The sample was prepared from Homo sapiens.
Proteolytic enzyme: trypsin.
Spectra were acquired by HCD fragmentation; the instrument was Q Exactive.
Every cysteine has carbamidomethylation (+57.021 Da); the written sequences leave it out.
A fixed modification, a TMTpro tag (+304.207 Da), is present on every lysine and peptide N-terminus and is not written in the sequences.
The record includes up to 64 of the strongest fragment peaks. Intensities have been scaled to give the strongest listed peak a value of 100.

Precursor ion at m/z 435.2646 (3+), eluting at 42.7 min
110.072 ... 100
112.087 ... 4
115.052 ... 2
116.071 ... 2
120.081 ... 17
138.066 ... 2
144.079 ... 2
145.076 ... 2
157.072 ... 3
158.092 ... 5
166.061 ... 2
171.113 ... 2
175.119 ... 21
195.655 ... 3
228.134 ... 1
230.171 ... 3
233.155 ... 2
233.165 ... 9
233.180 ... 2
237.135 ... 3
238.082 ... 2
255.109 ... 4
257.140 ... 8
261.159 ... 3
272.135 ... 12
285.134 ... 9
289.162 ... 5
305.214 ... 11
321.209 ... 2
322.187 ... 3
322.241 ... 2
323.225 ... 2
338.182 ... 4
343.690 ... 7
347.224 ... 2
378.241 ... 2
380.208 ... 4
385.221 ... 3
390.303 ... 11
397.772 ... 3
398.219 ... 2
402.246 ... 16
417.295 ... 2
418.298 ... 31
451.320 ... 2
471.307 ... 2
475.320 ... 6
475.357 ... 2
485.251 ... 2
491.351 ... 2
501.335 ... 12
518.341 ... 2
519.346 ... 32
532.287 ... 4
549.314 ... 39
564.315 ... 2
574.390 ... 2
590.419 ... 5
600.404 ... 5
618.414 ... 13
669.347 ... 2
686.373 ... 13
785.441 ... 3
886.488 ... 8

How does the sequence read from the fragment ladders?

In neutral form, the 3+ precursor at m/z 435.2646 has a mass of 1302.772 Da.

y series read C-terminus first; origin at water plus a proton (19.018):
y1 175.119: +156.101 = R
y2 289.162: +114.043 = N
y3 402.246: +113.084 = L/I
y4 549.314: +147.068 = F
y5 686.373: +137.059 = H
y6 785.441: +99.068 = V
y7 886.488: +101.047 = T
End of the y ladder to MH+: 417.29 = L/I with the terminal +304.21

With a proton (1.007) as the starting point, the b ladder from the N-terminus reads:
b1 418.298: +417.291 = L/I with the terminal +304.21
b2 519.346: +101.048 = T
b3 618.414: +99.068 = V

The match is ITVHFINR (calculated mass 1302.773 Da). The ladders do not distinguish L from I.

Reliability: firm, 99%
Explained peaks: 110.072 immonium H, 112.087 immonium R-NH3, 120.081 immonium F, 158.092 y1-NH3, 175.119 y1, 228.134 int(IN), 233.165 int(FI-CO), 237.135 int(VH), 257.140 int(HF-CO), 261.159 int(FI), 272.135 y2-NH3, 285.134 int(HF), 289.162 y2, 305.214 cleaved tag, 338.182 int(TVH), 343.690 y5^2, 378.241 b4^2, 385.221 y3-NH3, 390.303 a1, 398.219 int(HFI), 402.246 y3, 418.298 b1, 485.251 int(TVHF), 491.351 a2, 501.335 b2-H2O, 519.346 b2, 532.287 y4-NH3, 549.314 y4, 590.419 a3, 600.404 b3-H2O, 618.414 b3, 669.347 y5-NH3, 686.373 y5, 785.441 y6, 886.488 y7